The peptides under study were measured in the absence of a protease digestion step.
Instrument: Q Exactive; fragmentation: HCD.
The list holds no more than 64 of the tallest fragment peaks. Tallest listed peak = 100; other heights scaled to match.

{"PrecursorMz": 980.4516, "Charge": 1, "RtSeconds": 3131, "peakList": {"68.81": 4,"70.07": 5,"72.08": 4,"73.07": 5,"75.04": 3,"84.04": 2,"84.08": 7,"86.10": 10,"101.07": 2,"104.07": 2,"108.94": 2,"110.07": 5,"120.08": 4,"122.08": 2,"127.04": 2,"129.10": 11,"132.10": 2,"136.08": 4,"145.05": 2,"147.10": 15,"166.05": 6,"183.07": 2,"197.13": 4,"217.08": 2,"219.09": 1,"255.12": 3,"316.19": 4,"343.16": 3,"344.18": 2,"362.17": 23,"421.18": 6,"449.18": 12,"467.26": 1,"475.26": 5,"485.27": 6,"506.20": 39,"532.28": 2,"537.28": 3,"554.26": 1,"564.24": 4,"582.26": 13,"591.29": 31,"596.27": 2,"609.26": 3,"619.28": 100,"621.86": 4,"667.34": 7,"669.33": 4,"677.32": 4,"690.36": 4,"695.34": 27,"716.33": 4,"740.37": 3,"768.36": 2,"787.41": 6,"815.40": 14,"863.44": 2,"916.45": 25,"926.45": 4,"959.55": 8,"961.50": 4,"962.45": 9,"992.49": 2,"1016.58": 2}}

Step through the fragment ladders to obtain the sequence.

The neutral mass is 979.444 Da for the 1+ precursor at m/z 980.4516.

The y-ion series, read from the C-terminus, with a start of 19.018 (water plus a proton):
y1 166.05: +147.03 = M(+15.99)
y3 362.17: +196.12 = maybe P + V; order not shown
y4 475.26: +113.09 = L/I
y5 532.28: +57.02 = G
y6 669.33: +137.05 = H
y7 740.37: +71.04 = A
Remainder from the last y ion to MH+: 240.08 = maybe C + H; order not shown

b ladder as read from the N-terminus, with a proton (1.007) as the base:
b? 449.18: +448.17 = a stretch of undetermined residues
b? 506.20: +57.02 = G
b? 619.28: +113.08 = L/I
b? 716.33: +97.05 = P
b? 815.40: +99.07 = V
Whole peptide (MH+, less water) minus the last b ion: 147.04 = M(+15.99)

Sequence with mass gaps: [240.08 Da]AHGLPVM(+15.99). L stands for leucine or isoleucine, which have the same mass.

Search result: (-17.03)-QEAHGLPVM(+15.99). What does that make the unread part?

- (-17.03)-QE: calculated 240.075, observed 240.08
The whole peptide comes to 979.443 Da, against 979.444 measured.

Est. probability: 99%
Fragment ions: 619.28 -> b6+, 506.20 -> b5+, 591.29 -> a6+, 916.45 -> precursor-CH4SO+, 362.17 -> y3+, 815.40 -> b8+, 449.18 -> b4+, 86.10 -> L/I immonium, 787.41 -> a8+, 166.05 -> y1+, 421.18 -> a4+, 70.07 -> P immonium, 110.07 -> H immonium, 475.26 -> y4+, 669.33 -> y6+, 72.08 -> V immonium, 197.13 -> PV internal, 716.33 -> b7+, 740.37 -> y7+, 101.07 -> Q immonium, 84.04 -> a1+, 532.28 -> y5+